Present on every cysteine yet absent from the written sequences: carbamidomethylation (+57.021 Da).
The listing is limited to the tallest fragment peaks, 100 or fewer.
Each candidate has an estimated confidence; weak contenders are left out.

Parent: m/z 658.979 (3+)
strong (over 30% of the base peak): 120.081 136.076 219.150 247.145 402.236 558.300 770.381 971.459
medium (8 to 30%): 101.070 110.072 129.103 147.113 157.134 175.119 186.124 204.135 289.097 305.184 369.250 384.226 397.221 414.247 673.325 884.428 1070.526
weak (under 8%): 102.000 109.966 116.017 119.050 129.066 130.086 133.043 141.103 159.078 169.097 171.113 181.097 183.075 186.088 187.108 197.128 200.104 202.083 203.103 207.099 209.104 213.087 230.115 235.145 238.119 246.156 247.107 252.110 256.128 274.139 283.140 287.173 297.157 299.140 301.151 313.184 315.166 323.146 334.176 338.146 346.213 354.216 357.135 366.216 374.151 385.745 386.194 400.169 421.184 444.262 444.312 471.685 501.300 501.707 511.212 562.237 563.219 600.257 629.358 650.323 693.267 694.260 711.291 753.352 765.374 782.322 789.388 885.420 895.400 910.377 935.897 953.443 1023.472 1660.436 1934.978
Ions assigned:
ion	m/z
y1	147.113
y2	204.135
y3	305.184
y4	402.236
y5	501.300
y7	629.358
y8	789.388
b3	313.184
b6	650.323
b8	895.400
b9	1023.472
y1-H2O	129.103
y1-NH3	130.086
y2-H2O	186.124
y2-NH3	187.108
y3-H2O	287.173
y4-H2O	384.226
y8-H2O^2+	386.194
a2	157.134
internal-PTG-H2O	238.119
internal-PTG	256.128
internal-CGA	289.097
internal-AHN	323.146
internal-EAH	338.146
immonium Q	101.070
immonium H	110.072
immonium C(cam)	133.043
immonium Y	136.076
Possible peptides:
#1 IAQEAHNMQYCGAVPTGK - secure
Modified residues: only the fixed ones | Formula: C83H131N25O27S2 | Explained intensity: 35% | Bonds covered: 11 of 17 | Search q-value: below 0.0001 | Protein match: P-type Cu(+) transporter (HMPREF9195_02061, A0AA87TE69) | Protein positions: 769-786 | Order taken from the database: I1-Q3, E4-H6, N7-M8, G12-A13

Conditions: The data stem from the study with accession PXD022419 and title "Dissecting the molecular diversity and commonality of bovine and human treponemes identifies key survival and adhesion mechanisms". Recorded for this sample: material: cell pellet. Proteins were cut into peptides with trypsin. Data acquired on Q Exactive.